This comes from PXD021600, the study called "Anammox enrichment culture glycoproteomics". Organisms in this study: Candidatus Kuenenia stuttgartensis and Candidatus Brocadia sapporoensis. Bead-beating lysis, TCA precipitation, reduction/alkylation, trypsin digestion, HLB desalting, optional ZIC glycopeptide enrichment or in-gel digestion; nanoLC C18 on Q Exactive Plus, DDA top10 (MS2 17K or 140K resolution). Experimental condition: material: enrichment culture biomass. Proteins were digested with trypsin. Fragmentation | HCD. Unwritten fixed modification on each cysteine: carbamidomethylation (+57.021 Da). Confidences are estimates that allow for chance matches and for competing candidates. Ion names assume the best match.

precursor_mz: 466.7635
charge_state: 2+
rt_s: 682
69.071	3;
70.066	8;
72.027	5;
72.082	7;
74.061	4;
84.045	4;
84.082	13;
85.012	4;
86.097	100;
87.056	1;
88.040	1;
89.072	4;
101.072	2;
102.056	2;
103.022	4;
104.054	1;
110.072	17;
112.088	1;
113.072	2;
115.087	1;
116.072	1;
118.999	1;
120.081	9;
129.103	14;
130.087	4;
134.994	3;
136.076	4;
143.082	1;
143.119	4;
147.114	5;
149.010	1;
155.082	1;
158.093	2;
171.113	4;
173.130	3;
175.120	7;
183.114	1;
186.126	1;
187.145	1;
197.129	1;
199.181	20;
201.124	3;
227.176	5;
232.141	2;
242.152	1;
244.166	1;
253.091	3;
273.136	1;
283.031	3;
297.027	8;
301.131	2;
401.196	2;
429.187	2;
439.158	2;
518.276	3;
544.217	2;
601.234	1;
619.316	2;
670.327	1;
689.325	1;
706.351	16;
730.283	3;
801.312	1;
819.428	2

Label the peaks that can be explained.
175.120 y1
518.276 y4
619.316 y5
706.351 y6
819.428 y7
227.176 b2
158.093 y1-NH3
689.325 y6-NH3
199.181 a2
173.130 int LS-CO
183.114 int LS-H2O
201.124 int LS
74.061 Imm-T
84.045 Imm-Q-NH3
86.097 Imm-L/I
87.056 Imm-N
101.072 Imm-Q
112.088 Imm-R-NH3

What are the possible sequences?
1. LLSTTQNR [very strong]